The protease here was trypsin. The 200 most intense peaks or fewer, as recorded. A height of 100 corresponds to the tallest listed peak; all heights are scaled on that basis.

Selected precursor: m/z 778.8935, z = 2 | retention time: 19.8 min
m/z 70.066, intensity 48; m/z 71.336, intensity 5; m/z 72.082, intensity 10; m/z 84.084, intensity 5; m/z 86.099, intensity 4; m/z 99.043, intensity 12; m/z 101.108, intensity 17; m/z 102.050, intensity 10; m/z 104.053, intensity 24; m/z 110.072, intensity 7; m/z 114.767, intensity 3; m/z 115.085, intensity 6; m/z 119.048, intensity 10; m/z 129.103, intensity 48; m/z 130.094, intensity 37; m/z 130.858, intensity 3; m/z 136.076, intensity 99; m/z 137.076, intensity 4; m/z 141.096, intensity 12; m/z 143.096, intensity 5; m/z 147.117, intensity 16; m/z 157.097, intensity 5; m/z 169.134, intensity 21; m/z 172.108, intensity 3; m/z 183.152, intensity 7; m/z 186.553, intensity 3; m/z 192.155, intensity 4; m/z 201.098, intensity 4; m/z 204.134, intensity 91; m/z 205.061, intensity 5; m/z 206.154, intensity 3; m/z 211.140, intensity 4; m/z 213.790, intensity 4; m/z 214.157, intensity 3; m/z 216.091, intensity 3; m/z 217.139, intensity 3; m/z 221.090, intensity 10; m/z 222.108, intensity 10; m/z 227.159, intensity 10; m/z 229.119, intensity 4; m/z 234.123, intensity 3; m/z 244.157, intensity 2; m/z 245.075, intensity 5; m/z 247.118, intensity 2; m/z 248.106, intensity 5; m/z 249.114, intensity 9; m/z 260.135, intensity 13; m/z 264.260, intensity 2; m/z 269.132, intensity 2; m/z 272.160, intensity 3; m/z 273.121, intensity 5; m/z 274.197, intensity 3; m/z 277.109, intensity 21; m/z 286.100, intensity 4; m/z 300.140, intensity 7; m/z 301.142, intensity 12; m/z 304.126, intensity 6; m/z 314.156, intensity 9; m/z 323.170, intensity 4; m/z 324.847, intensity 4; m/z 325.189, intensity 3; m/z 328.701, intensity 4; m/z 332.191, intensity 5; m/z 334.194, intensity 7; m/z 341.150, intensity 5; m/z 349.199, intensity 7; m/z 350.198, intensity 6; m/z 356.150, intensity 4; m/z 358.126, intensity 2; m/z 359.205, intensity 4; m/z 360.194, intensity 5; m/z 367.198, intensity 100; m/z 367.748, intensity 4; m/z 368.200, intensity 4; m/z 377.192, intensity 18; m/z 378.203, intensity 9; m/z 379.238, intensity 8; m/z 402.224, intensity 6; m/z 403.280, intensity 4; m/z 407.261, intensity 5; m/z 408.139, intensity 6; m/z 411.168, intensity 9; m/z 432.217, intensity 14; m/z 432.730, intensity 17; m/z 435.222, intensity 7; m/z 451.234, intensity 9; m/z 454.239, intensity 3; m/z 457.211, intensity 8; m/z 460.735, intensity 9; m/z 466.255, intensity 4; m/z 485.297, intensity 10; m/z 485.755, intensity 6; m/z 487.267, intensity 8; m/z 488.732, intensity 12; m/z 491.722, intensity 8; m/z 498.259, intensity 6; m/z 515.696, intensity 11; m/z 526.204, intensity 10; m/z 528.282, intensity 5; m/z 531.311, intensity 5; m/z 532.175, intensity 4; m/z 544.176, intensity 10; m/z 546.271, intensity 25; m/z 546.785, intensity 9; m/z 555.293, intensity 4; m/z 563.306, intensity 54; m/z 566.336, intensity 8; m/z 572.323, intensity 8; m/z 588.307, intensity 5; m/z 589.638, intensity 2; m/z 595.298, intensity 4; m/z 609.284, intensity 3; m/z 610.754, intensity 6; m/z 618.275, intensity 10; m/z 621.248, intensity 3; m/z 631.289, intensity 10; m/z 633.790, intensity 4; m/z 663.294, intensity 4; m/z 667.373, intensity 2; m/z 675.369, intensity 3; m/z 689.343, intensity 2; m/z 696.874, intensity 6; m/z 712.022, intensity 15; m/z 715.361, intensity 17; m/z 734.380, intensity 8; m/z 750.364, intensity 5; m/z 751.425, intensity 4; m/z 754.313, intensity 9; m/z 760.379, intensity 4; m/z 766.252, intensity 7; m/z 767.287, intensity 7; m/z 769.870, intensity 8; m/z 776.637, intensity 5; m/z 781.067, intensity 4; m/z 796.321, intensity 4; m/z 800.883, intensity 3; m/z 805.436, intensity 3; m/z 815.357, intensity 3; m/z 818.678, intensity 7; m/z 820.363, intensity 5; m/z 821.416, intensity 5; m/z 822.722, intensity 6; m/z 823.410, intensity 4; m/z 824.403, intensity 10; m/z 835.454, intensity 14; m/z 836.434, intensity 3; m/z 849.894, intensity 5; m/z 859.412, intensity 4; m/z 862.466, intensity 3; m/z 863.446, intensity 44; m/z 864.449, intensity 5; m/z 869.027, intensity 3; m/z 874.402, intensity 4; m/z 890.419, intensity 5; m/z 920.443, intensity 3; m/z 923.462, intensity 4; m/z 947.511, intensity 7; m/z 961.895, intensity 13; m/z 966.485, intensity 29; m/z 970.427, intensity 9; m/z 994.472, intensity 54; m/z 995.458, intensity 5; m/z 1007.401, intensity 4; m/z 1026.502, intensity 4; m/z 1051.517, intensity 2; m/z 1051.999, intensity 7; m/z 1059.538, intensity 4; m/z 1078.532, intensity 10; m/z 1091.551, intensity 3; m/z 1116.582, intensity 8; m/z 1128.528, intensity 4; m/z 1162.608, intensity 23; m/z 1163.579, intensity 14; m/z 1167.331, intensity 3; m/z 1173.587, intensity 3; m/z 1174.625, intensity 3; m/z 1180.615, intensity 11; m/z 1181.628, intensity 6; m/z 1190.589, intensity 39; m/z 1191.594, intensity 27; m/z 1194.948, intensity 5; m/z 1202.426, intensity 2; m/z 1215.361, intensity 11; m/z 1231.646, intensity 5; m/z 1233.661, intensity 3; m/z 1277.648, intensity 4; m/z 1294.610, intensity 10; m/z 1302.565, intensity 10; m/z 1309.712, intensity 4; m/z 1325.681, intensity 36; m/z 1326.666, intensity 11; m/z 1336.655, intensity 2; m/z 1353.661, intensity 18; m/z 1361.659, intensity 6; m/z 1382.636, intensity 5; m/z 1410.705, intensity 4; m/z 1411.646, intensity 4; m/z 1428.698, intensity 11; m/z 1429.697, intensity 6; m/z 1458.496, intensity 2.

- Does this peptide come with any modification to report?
  No, none to report.

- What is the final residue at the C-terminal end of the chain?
  It is lysine (K).

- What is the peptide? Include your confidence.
  YGRPIFEMPVYGK
Estimated probability: 0.99

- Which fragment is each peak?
  147.117 y1 | 204.134 y2 | 367.198 y3 | 466.255 y4 | 563.306 y5 | 823.410 y7 | 485.755 y8++ | 1180.615 y10 | 1336.655 y11 | 221.090 b2 | 377.192 b3 | 734.380 b6 | 863.446 b7 | 432.217 b7++ | 994.472 b8 | 1091.551 b9 | 546.271 b9++ | 1190.589 b10 | 1353.661 b11 | 1410.705 b12 | 129.103 y1-H2O | 1162.608 y10-H2O | 1163.579 y10-NH3 | 457.211 b4-NH3 | 488.732 b8-H2O++ | 1173.587 b10-NH3 | 349.199 a3 | 835.454 a7 | 966.485 a8 | 1325.681 a11 | 769.870 prec-H2O++ | 183.152 int PI-CO | 211.140 int PI | 360.194 int PVY | 70.066 imm(P) | 72.082 imm(V) | 101.108 imm(K) | 104.053 imm(M) | 136.076 imm(Y) | 368.200 y3 13C | 864.449 b7 13C | 1181.628 y10 13C | 1191.594 b10 13C | 1326.666 a11 13C

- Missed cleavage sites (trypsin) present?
  No site was missed.

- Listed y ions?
  y1, y2, y3, y4, y5, y7, y8, y10 and y11.

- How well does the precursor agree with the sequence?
  A theoretical m/z of 778.9001 puts the error at -8.5 ppm.

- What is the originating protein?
  RNA-binding protein 25 (LOC100577453, A0A7M7MKU6), residues 490 to 502.